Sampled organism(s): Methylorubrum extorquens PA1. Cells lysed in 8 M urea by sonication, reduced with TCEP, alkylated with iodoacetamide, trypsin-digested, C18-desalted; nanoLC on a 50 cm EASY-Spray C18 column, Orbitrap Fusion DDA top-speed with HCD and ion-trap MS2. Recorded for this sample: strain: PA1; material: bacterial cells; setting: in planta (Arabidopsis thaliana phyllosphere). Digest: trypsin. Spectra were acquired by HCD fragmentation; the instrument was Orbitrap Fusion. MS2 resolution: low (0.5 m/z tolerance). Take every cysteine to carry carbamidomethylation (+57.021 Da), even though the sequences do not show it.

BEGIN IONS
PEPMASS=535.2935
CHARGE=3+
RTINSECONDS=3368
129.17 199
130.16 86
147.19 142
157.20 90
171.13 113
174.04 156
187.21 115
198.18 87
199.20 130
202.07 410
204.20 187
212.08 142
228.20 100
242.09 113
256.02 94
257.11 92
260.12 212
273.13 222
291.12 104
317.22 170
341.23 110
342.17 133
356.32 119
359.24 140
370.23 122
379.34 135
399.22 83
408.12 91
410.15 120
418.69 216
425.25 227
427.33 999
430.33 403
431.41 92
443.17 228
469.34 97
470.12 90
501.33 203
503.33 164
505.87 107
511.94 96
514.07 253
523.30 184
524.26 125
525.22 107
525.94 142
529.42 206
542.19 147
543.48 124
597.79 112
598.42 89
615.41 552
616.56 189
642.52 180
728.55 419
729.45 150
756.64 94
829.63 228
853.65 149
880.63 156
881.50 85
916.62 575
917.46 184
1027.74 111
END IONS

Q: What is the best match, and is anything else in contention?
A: NSASTVQSTLNAAVLK
Probability correct: 0.99

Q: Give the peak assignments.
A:
ion	m/z
y1	147.19
a2	174.04
b2	202.07
y2	260.12
b3	273.13
y3-H2O	341.23
b4-H2O or y3-NH3	342.17
y3	359.24
b8-H2O++	379.34
y4	430.33
y4 isotope	431.41
b5-H2O	443.17
y5	501.33
y10++	523.30
precursor-H2O+++	529.42
b11-H2O++	543.48
y6-NH3	598.42
y6	615.41
y6 isotope	616.56
y7	728.55
y8	829.63
y9	916.62
y9 isotope	917.46

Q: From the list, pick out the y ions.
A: y1, y2, y3, y4, y5, y6, y7, y8, y9 and y10.

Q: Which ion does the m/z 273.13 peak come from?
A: The ion at m/z 273.13 is b3, corresponding to the first 3 residues (NSA), charge 1+.